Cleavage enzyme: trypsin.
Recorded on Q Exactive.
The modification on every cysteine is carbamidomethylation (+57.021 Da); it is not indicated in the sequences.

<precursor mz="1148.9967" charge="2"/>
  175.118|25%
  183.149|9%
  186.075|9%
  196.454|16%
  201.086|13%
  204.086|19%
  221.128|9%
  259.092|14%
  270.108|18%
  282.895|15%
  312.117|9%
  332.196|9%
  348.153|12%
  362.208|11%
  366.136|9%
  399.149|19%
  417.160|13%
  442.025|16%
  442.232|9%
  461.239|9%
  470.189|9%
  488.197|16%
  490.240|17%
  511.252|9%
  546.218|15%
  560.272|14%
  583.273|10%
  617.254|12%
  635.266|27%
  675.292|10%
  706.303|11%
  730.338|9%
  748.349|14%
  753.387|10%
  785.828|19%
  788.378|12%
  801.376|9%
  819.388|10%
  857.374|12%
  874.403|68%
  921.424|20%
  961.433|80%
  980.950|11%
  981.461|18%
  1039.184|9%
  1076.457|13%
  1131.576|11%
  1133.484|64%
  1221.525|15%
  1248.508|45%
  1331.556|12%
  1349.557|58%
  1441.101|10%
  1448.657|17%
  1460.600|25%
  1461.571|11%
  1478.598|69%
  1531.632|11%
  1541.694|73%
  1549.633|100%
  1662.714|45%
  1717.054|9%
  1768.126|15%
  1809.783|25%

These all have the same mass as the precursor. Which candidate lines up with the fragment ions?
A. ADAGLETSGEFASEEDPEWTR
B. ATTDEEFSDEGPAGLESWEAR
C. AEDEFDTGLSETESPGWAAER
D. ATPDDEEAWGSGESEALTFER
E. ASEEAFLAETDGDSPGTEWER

Answer: E

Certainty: confident, 98%
Peak labels:
m/z 175.12: y1
m/z 490.24: y3
m/z 874.40: y7
m/z 961.43: y8
m/z 1076.46: y9
m/z 1133.48: y10
m/z 1248.51: y11
m/z 1349.56: y12
m/z 1478.60: y13
m/z 1549.63: y14
m/z 1662.71: y15
m/z 1809.78: y16
m/z 417.16: b4
m/z 488.20: b5
m/z 635.27: b6
m/z 748.35: b7
m/z 819.39: b8
m/z 1221.53: b12
m/z 857.37: y7-NH3
m/z 1331.56: y12-H2O
m/z 1460.60: y13-H2O
m/z 1461.57: y13-NH3
m/z 1531.63: y14-H2O
m/z 270.11: b3-H2O
m/z 399.15: b4-H2O
m/z 470.19: b5-H2O
m/z 617.25: b6-H2O
m/z 730.34: b7-H2O
m/z 801.38: b8-H2O
m/z 201.09: int. EA
m/z 259.09: int. EE
m/z 332.20: int. AFL
m/z 348.15: int. EAF
m/z 461.24: int. EAFL
m/z 546.22: int. TEWE